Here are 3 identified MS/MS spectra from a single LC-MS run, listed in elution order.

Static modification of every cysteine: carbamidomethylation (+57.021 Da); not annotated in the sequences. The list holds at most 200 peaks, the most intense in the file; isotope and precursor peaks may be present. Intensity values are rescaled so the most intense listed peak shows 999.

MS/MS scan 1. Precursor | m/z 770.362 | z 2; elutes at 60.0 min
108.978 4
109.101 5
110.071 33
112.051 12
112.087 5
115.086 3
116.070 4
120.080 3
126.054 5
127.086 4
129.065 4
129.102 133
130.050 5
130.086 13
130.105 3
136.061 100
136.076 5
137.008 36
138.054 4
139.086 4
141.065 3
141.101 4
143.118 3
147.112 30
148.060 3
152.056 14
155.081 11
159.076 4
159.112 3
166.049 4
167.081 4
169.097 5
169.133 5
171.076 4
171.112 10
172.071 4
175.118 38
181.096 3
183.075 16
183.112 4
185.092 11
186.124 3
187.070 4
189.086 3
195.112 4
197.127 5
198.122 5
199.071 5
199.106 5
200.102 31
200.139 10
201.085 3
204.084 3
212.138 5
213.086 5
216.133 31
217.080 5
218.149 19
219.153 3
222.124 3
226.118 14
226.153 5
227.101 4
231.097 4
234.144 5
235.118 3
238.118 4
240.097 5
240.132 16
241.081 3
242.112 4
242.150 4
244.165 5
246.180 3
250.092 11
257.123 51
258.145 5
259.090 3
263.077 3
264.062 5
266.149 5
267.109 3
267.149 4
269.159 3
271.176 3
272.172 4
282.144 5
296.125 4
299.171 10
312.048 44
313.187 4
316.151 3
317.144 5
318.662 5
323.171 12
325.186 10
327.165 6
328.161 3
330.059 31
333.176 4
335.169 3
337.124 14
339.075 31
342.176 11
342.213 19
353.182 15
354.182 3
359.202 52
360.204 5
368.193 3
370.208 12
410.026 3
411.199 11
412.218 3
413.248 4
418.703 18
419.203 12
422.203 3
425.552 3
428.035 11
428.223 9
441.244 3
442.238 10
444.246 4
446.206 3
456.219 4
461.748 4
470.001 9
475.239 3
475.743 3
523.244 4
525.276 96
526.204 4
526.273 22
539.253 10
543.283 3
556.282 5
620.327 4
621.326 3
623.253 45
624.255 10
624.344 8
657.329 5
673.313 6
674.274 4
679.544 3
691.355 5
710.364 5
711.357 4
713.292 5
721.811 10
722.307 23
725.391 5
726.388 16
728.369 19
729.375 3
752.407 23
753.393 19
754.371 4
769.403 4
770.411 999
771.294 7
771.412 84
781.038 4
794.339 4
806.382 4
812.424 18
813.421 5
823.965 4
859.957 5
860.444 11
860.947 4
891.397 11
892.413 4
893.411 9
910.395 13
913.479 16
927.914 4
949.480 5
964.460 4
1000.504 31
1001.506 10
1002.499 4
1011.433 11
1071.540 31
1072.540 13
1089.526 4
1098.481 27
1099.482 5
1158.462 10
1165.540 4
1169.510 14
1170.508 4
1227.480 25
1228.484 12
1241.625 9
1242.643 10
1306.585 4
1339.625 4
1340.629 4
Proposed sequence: AQGLASTSTVPS[+79.9663]PSR selected as M+1
Conf.: 99%
Runners-up: n/a
Explained intensity: 23%; Bonds covered: 11 of 14; Taxon: Rattus norvegicus; Residues the ladder does not order: A1-Q2, S8-T9, P13-S14
Assigned peaks:
imm. R-17: 112.087
y1: 175.118
b2-17: 183.075
b2: 200.102
b3-17: 240.097
internal-GLA: 242.150
b3: 257.123
internal-QGL: 299.171
y3-17: 342.176
a4: 342.213
b4-17: 353.182
b4-17 M+1: 354.182
y3: 359.202
y3 M+1: 360.204
b4: 370.208
a5: 413.248
y4-98: 428.223
b5: 441.244
y5-98: 525.276
y4: 526.204
y5: 623.253
y5 M+1: 624.255
y6-98: 624.344
y6: 722.307
y7-98: 725.391
y7-98 M+1: 726.388
y8-98: 812.424
y8-98 M+1: 813.421
y8: 910.395
y9-98: 913.479
y10-98: 1000.504
y10-98 M+1: 1001.506
y9: 1011.433
y11-98: 1071.540
y11-98 M+1: 1072.540
y10: 1098.481
y10 M+1: 1099.482
y11: 1169.510
y11 M+1: 1170.508
y13-98: 1241.625
y13: 1339.625
y13 M+1: 1340.629

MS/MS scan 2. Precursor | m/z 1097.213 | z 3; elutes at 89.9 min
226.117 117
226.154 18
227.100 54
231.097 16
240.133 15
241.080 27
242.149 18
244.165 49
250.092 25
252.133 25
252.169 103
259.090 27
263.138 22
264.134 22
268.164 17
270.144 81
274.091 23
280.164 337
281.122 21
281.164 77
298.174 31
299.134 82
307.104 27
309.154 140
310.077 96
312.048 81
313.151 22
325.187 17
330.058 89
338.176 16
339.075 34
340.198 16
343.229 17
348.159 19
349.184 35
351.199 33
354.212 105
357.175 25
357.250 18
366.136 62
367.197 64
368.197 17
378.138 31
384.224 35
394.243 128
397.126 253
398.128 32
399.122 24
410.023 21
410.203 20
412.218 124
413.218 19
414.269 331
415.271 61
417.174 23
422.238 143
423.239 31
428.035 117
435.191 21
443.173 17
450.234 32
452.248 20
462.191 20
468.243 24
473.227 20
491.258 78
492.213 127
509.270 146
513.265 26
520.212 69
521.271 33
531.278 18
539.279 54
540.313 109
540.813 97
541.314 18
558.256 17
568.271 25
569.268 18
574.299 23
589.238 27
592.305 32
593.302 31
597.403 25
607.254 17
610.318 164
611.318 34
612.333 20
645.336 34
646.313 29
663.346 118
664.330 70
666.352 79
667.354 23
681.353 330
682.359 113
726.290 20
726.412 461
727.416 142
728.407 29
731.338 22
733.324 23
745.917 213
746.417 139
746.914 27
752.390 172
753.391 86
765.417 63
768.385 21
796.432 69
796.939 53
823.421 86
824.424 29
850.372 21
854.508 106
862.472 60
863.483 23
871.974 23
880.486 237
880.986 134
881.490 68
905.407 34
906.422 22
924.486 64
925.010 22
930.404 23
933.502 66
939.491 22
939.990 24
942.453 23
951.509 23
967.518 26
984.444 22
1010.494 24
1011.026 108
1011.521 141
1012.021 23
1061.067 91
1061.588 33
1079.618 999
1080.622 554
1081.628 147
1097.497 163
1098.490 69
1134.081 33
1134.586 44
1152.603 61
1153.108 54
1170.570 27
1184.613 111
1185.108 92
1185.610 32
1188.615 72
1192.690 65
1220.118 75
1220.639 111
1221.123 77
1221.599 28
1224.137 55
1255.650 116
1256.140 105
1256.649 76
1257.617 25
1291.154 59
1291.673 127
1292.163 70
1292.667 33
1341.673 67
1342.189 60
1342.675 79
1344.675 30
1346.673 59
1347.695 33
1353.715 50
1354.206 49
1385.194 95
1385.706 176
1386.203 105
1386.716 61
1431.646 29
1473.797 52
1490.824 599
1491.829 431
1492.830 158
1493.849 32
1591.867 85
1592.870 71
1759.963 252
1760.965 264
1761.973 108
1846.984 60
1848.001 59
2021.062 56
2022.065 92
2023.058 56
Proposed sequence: AAS[+79.9663]PLSTAAATM[+15.9949]VSSSPATPSNIPQKPSQPVAK selected as M+1
Conf.: 99%
Runners-up: n/a
Explained intensity: 71%; Bonds covered: 19 of 32; Residues the ladder does not order: A1-S3, P4-L5, M12-V13, P17-A18, P20-N22, P24-Q25, P27-Q29, P30-K33
Assigned peaks:
internal-PQ: 226.117
internal-KP: 226.154
internal-PAT-18: 252.133
internal-PVA: 268.164
internal-PAT: 270.144
internal-PLS-18: 280.164
internal-PSN-18: 281.122
internal-PLS: 298.174
internal-PSN: 299.134
b4-98: 309.154
b3: 310.077
internal-PSQ: 313.151
internal-NIP: 325.187
internal-TM[+15.9949]V: 348.159
internal-PQK: 354.212
internal-SPAT: 357.175
internal-PATP: 367.197
internal-PATP M+1: 368.197
internal-S[+79.9663]PL: 378.138
internal-PSQP: 410.203
internal-PSNI: 412.218
internal-PSNI M+1: 413.218
y4: 414.269
y4 M+1: 415.271
b5-98: 422.238
b5-98 M+1: 423.239
internal-TM[+15.9949]VS: 435.191
b6-98: 509.270
b5: 520.212
y10^2: 540.313
y10^2 M+1: 540.813
y10^2 M+2: 541.314
internal-PATPSN: 568.271
b6-18: 589.238
b6: 607.254
b7-98: 610.318
b7-98 M+1: 611.318
y6-17: 612.333
internal-PQKPSQ: 666.352
internal-PQKPSQ M+1: 667.354
b8-98: 681.353
b8-98 M+1: 682.359
y7: 726.412
y7 M+1: 727.416
y14^2: 745.917
y14^2 M+1: 746.417
y14^2 M+2: 746.914
b9-98: 752.390
b9-98 M+1: 753.391
y15^2: 796.432
y15^2 M+1: 796.939
b10-98: 823.421
b10-98 M+1: 824.424
b9: 850.372
y8: 854.508
y17-17^2: 871.974
y17^2: 880.486
y17^2 M+1: 880.986
y17^2 M+2: 881.490
b11-98: 924.486
y19^2: 967.518
y20^2: 1011.026
y20^2 M+1: 1011.521
y20^2 M+2: 1012.021
y10-18: 1061.588
y10: 1079.618
y10 M+1: 1080.622
y10 M+2: 1081.628
y22^2: 1134.081
y22^2 M+1: 1134.586
y23-64^2: 1152.603
y23-64^2 M+1: 1153.108
b13-98: 1170.570
y23^2: 1184.613
y23^2 M+1: 1185.108
y23^2 M+2: 1185.610
y11: 1192.690
y24^2: 1220.118
y25^2: 1255.650
b14-98: 1257.617
y26^2: 1291.154
y27^2: 1341.673
y28^2: 1385.194
y28^2 M+1: 1385.706
y28^2 M+2: 1386.203
y28^2 M+3: 1386.716
b16-98: 1431.646
y14-17: 1473.797
y14: 1490.824
y14 M+1: 1491.829
y14 M+2: 1492.830
y15: 1591.867
y15 M+1: 1592.870
y17: 1759.963
y17 M+1: 1760.965
y17 M+2: 1761.973
y18: 1846.984
y18 M+1: 1848.001
y20: 2021.062
y20 M+1: 2022.065
y20 M+2: 2023.058

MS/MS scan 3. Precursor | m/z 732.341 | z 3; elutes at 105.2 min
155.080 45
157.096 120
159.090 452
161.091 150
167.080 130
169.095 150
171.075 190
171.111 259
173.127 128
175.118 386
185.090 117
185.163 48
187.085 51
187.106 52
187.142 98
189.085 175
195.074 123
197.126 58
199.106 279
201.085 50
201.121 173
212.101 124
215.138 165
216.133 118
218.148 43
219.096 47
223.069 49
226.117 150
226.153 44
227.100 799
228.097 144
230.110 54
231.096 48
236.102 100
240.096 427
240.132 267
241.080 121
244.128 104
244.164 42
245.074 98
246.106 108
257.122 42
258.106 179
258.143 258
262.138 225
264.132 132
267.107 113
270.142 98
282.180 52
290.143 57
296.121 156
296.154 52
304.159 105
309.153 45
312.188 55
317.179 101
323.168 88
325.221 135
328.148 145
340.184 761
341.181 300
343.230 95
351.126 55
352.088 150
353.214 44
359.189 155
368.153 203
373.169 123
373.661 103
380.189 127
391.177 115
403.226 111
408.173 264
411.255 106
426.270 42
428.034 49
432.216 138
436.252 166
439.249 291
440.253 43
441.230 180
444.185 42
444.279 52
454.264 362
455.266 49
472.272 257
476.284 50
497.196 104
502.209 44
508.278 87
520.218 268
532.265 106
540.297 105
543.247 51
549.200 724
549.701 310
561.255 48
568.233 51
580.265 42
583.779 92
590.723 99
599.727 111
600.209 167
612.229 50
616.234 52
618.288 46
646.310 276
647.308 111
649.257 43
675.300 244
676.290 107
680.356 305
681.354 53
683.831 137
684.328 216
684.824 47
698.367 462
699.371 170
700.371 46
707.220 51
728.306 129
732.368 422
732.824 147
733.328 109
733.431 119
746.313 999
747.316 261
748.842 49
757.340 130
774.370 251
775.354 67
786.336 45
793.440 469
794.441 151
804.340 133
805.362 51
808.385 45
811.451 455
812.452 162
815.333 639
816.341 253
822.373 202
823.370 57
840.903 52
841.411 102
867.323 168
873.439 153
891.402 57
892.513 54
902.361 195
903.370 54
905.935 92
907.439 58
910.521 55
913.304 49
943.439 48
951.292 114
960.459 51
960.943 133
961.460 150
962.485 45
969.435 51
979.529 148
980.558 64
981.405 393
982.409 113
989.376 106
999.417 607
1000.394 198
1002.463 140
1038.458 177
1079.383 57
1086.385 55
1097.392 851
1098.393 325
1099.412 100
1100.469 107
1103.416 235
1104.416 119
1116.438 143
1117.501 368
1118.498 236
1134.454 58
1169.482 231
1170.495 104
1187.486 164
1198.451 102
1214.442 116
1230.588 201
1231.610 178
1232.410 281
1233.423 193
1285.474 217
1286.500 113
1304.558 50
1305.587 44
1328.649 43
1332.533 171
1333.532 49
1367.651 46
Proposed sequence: LGSLTPEIVSTPSS[+79.9663]PEEEDK
Conf.: 98%
Runners-up: n/a
Explained intensity: 43%; Bonds covered: 14 of 19; Residues the ladder does not order: L1-G2, L4-T5, P6-E7, P12-S13, D19-K20
Assigned peaks:
b2: 171.111
b3-18: 240.132
y2-18: 244.128
b3: 258.143
y2: 262.138
internal-LTP: 312.188
internal-TPE: 328.148
internal-PEI: 340.184
internal-PSS[+79.9663]: 352.088
b4-18: 353.214
internal-GSLT: 359.189
y3-18: 373.169
y6^2: 373.661
y3: 391.177
y7-98^2: 408.173
internal-PEIV: 439.249
internal-PEIV M+1: 440.253
internal-LTPE: 441.230
a5: 444.279
b5-18: 454.264
b5-18 M+1: 455.266
b5: 472.272
y4-18: 502.209
y4: 520.218
y9^2: 549.200
y9^2 M+1: 549.701
y10-18^2: 590.723
y10^2: 599.727
internal-PEEED: 600.209
y5: 649.257
b7-18: 680.356
b7-18 M+1: 681.354
b7: 698.367
b7 M+1: 699.371
b7 M+2: 700.371
internal-PSS[+79.9663]PEE: 707.220
y6-18: 728.306
y6: 746.313
y6 M+1: 747.316
b8-18: 793.440
b8-18 M+1: 794.441
b8: 811.451
b8 M+1: 812.452
y7-98: 815.333
y7-98 M+1: 816.341
b9-18: 892.513
y8-98: 902.361
y8-98 M+1: 903.370
b9: 910.521
y7: 913.304
y17^2: 969.435
b10-18: 979.529
y9-98: 999.417
y9-18: 1079.383
y9: 1097.392
y9 M+1: 1098.393
y10-98: 1100.469
y11-98: 1187.486
y10: 1198.451
y11: 1285.474

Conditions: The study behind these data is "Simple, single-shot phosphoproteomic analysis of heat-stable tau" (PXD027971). Organisms in this study: Macaca mulatta and Rattus norvegicus. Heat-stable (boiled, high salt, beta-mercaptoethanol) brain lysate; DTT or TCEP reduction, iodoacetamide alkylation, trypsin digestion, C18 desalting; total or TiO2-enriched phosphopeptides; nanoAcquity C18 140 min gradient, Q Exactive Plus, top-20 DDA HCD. Digest: trypsin.